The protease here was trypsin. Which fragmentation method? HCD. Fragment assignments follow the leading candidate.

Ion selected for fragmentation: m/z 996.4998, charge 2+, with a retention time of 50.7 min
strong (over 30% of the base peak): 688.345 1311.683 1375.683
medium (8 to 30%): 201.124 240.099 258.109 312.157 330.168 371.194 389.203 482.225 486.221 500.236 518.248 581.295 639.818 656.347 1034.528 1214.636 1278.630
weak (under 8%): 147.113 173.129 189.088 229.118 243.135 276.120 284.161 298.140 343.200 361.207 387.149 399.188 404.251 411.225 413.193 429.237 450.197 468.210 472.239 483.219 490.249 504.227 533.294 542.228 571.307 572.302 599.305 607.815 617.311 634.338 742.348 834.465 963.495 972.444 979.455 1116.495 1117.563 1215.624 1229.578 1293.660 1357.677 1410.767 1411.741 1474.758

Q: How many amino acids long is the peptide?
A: It contains 19 residues.

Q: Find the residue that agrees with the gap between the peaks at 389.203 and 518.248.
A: Gap of 129.045 observed, consistent with residue mass 129.043 for glutamate (E).

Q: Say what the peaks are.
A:
m/z 147.11: y1
m/z 404.25: y4
m/z 533.29: y5
m/z 634.34: y6
m/z 834.47: y8
m/z 963.50: y9
m/z 1034.53: y10
m/z 1278.63: y12
m/z 639.82: y12++
m/z 1375.68: y13
m/z 688.35: y13++
m/z 1474.76: y14
m/z 189.09: b2
m/z 276.12: b3
m/z 389.20: b4
m/z 518.25: b5
m/z 617.31: b6
m/z 1214.64: y12-CH4SO
m/z 607.82: y12-CH4SO++
m/z 1311.68: y13-CH4SO
m/z 1357.68: y13-H2O
m/z 656.35: y13-CH4SO++
m/z 258.11: b3-H2O
m/z 371.19: b4-H2O
m/z 500.24: b5-H2O
m/z 599.31: b6-H2O
m/z 361.21: a4
m/z 490.25: a5
m/z 173.13: internal SI-CO
m/z 201.12: internal SI
m/z 229.12: internal EV
m/z 243.14: internal IE
m/z 312.16: internal SIE-H2O
m/z 330.17: internal SIE
m/z 429.24: internal SIEV
m/z 542.23: internal PPM[Oxidation]AE

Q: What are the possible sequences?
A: STSIEVPPM[Oxidation]AESLTEGSLK (99%)

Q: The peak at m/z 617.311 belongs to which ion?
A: At m/z 617.311 the ion is b6, which denotes the first 6 residues (STSIEV), charge 1+.